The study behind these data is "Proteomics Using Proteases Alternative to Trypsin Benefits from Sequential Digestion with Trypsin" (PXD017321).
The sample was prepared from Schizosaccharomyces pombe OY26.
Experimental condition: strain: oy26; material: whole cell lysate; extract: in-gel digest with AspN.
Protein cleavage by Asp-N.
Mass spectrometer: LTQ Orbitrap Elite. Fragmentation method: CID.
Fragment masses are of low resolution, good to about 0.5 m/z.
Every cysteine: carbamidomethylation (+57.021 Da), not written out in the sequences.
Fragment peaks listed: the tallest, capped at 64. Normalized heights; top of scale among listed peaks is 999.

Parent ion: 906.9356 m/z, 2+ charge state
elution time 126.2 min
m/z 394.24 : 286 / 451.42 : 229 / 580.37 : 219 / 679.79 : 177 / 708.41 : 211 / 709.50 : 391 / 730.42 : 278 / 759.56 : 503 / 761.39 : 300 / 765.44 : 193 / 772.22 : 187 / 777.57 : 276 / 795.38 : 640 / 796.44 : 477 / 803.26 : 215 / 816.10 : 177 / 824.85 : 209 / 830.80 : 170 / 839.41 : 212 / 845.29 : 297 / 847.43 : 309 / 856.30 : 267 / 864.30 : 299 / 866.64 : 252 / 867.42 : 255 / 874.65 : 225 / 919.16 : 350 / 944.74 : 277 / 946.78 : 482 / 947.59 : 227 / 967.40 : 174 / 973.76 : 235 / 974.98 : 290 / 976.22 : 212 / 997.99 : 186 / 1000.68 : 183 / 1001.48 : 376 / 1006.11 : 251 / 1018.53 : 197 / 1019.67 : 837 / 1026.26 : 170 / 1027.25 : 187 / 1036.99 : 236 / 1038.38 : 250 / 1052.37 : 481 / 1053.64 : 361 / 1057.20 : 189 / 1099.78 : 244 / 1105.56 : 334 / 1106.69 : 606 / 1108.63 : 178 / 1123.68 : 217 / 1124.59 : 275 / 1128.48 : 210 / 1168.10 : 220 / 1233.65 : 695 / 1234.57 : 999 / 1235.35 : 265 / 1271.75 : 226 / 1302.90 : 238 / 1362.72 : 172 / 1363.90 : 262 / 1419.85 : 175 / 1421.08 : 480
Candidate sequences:
#1 DSVVAAFAWASKEGPMF (0.99)
Mods: none
Theoretical neutral mass: 1811.8553 Da
Share of listed intensity explained: 20%
Backbone bonds with an ion: 7 of 16
Taxon: Schizosaccharomyces pombe
Measured neutral mass: 1811.857 Da
Order not fixed by the main ion series: D1-F7, W9-A10, P15-F17
Ions assigned: 394.24 (y3), 580.37 (y5), 708.41 (y6), 761.39 (b8), 795.38 (y7), 1018.53 (b10), 1052.37 (y9), 1105.56 (b11), 1123.68 (y10), 1233.65 (b12), 1362.72 (b13), 1419.85 (b14)